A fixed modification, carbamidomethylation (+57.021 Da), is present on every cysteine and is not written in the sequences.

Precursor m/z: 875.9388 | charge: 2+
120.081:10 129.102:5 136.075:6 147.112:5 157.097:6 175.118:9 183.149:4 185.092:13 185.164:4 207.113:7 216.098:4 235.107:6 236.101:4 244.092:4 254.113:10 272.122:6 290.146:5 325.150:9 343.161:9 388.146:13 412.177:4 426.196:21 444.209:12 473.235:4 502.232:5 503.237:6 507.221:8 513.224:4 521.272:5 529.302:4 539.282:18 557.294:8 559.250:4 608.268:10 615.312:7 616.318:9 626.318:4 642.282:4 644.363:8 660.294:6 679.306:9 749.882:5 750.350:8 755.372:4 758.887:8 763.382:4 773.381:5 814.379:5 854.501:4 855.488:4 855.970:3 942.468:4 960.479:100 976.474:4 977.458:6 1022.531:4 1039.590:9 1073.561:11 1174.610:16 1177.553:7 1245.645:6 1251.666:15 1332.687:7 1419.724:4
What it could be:
  FSPSSATIPLAATGGMDK: confident, 99%
Elemental formula: C76H123N19O26S
Theoretical neutral mass: 1749.8607 Da
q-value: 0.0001
Precursor neutral mass: 1749.863 Da
Residues the ladder does not order: F1-S2, P3-S4, P9-L10, G14-D17
Fragment ions:
y1+	147.11
y5+	507.22
y6+	608.27
y7+	679.31
y8+	750.35
y10+	960.48
y11+	1073.56
y12+	1174.61
y13+	1245.65
y14+	1332.69
y16++	758.89
b2+	235.11
y1-H2O+	129.10
y10-H2O+	942.47
y16-H2O++	749.88
b6-H2O+	559.25
b7-H2O+	660.29
b8-H2O+	773.38
a2+	207.11
int. SP-CO	157.10
int. SP	185.09
int. TGG	216.10
int. SPS-H2O	254.11
int. SPS	272.12
int. PSSA	343.16
int. PSSAT	444.21
int. PSSATI	557.29
Imm-F	120.08

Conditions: Sample organism: Arabidopsis thaliana. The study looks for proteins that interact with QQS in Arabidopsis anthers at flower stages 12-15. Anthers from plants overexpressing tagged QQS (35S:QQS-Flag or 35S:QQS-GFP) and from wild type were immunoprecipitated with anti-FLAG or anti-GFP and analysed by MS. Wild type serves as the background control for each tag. Recorded for this sample: material: anthers; time: flower stage 12-15; genotype: wild type; extract: anti-FLAG immunoprecipitation. Protein digestion was performed with trypsin. Instrument: LTQ; fragmentation: HCD.